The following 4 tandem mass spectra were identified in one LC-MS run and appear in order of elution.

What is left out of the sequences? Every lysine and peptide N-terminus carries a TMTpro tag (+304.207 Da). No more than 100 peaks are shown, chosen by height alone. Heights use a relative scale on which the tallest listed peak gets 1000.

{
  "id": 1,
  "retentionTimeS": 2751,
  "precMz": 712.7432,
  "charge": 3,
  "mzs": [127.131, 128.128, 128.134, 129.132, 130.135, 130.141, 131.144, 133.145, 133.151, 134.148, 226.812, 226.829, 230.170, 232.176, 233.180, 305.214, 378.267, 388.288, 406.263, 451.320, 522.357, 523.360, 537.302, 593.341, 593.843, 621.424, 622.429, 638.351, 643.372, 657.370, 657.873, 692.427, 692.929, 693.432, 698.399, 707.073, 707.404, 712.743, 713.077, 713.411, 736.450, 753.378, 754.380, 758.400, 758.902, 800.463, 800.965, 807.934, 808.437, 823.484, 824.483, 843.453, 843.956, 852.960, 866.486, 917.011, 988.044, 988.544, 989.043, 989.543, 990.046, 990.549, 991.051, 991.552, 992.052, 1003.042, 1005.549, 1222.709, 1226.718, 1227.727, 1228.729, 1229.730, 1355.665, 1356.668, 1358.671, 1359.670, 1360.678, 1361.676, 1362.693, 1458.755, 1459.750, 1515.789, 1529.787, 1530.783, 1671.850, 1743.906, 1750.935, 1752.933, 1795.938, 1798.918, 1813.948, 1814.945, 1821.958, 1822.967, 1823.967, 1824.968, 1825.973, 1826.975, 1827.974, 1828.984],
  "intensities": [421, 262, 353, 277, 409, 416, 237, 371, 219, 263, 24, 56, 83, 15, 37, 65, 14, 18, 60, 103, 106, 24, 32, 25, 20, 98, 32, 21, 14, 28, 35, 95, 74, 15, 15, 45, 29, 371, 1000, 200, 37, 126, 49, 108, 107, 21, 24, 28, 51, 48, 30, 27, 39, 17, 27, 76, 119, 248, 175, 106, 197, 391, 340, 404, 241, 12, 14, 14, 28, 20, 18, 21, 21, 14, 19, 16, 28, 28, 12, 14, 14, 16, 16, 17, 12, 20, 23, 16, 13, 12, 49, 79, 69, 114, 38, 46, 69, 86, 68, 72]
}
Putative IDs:
* TMTDKQSDVAK 99%
Marked peaks:
127.13  reporter ion
130.14  reporter ion
130.14  reporter ion
133.15  reporter ion
712.74  precursor+++
128.13  reporter ion
129.13  reporter ion
134.15  reporter ion
128.13  reporter ion
131.14  reporter ion
133.15  reporter ion
753.38  b4
758.40  b8++
758.90  b8++ isotope
522.36  y2
451.32  y1
621.42  y3
692.43  y7++
692.93  y7++ isotope
305.21  intact tag
406.26  b1
808.44  b9++ isotope
754.38  b4 isotope
823.48  y5
707.07  precursor-NH3+++
843.96  b10++ isotope
736.45  y4
657.87  b6++ isotope
622.43  y3 isotope
537.30  b2
824.48  y5 isotope
707.40  precursor-NH3+++ isotope
657.37  b6++
807.93  b9++
843.45  b10++
593.34  b5++
523.36  y2 isotope
800.97  y9++ isotope
800.46  y9++
638.35  b3
593.84  b5++ isotope
1515.79  b8
693.43  y7++ 2nd isotope
378.27  a1

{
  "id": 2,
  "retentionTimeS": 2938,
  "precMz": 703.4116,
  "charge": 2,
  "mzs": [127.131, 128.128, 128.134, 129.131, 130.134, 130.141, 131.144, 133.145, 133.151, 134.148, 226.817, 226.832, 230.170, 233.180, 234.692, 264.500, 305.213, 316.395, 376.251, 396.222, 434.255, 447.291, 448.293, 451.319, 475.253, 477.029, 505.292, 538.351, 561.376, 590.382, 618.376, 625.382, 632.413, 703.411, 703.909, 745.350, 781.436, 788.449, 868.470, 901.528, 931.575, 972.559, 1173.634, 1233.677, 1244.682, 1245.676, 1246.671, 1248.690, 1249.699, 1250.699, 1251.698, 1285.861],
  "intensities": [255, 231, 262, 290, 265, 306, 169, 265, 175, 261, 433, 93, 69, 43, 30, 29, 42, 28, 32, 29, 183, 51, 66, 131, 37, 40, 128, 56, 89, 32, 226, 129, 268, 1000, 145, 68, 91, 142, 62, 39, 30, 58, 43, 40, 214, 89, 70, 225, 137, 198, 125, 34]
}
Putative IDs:
* EAIYSSK 99%
Marked peaks:
703.41  precursor++
130.14  reporter ion
129.13  reporter ion
130.13  reporter ion
133.15  reporter ion
128.13  reporter ion
134.15  reporter ion
127.13  reporter ion
128.13  reporter ion
618.38  b3
434.26  b1
133.15  reporter ion
131.14  reporter ion
703.91  precursor++ isotope
788.45  y4
451.32  y1
625.38  y3
505.29  b2
781.44  b4
868.47  b5
972.56  y6
538.35  y2
305.21  intact tag
901.53  y5
590.38  a3

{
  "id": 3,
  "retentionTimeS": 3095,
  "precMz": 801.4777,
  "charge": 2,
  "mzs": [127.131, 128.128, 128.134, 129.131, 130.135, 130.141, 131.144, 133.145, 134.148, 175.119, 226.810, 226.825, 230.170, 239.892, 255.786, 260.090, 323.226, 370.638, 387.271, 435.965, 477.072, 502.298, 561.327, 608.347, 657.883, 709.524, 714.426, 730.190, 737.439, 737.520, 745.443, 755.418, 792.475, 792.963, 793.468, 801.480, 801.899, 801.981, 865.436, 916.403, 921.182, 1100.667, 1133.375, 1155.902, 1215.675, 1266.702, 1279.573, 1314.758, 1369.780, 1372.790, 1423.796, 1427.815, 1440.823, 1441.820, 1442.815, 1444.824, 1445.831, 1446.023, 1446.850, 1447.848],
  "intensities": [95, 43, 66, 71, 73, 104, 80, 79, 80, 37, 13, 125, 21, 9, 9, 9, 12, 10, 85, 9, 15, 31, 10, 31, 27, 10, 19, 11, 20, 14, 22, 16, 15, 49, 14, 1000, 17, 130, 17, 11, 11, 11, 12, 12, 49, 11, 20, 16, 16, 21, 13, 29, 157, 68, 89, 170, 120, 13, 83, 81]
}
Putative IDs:
* KAYEDVIR 98%
Marked peaks:
801.48  precursor++
801.98  precursor++ isotope
130.14  reporter ion
127.13  reporter ion
387.27  y3
131.14  reporter ion
134.15  reporter ion
133.15  reporter ion
130.14  reporter ion
129.13  reporter ion
128.13  reporter ion
1215.68  b5
792.96  precursor-NH3++
128.13  reporter ion
175.12  y1
502.30  y4
608.35  b5++
657.88  b6++
714.43  b7++
865.44  y7
1314.76  b6
792.48  precursor-H2O++
737.52  b1
793.47  precursor-NH3++ isotope
1100.67  b4
709.52  a1

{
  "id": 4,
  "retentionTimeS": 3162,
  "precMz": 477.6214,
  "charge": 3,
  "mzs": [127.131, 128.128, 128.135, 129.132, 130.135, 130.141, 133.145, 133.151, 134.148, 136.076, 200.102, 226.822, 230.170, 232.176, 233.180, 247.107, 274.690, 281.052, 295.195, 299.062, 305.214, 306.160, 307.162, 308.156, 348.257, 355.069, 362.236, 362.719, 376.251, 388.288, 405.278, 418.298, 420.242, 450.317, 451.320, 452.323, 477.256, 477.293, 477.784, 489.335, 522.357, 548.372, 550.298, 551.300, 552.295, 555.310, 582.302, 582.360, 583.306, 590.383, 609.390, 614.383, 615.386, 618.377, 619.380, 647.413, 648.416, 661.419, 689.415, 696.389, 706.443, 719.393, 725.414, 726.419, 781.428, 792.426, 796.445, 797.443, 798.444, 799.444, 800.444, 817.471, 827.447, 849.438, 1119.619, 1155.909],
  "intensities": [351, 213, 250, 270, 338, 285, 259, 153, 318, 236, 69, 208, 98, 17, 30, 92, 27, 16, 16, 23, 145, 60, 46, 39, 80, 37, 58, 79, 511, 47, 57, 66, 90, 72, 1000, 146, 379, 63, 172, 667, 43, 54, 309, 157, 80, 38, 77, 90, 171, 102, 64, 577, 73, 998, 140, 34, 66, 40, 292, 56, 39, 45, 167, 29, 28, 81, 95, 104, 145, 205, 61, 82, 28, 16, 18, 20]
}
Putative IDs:
* ALEAQYK 98%
Marked peaks:
451.32  y1
618.38  b3
489.34  b2
614.38  y2
376.25  b1
127.13  reporter ion
130.14  reporter ion
134.15  reporter ion
689.42  b4
130.14  reporter ion
129.13  reporter ion
133.15  reporter ion
128.14  reporter ion
136.08  imm. Y
128.13  reporter ion
725.41  y3-NH3
133.15  reporter ion
452.32  y1 isotope
305.21  intact tag
619.38  b3 isotope
590.38  a3
796.45  y4-NH3
817.47  b5
348.26  a1
615.39  y2 isotope
200.10  AQ internal
661.42  a4
726.42  y3-NH3 isotope

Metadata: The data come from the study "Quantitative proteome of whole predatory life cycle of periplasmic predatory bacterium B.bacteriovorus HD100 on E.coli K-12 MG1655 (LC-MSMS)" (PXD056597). Organism(s): Bdellovibrio bacteriovorus HD100. Experimental condition: strain: HD100 and K-12 MG1655; material: cell pellet; genotype: wild type; medium: Ca/HEPES buffer. Digestion enzyme: trypsin. MS/MS acquired on Orbitrap Fusion Lumos.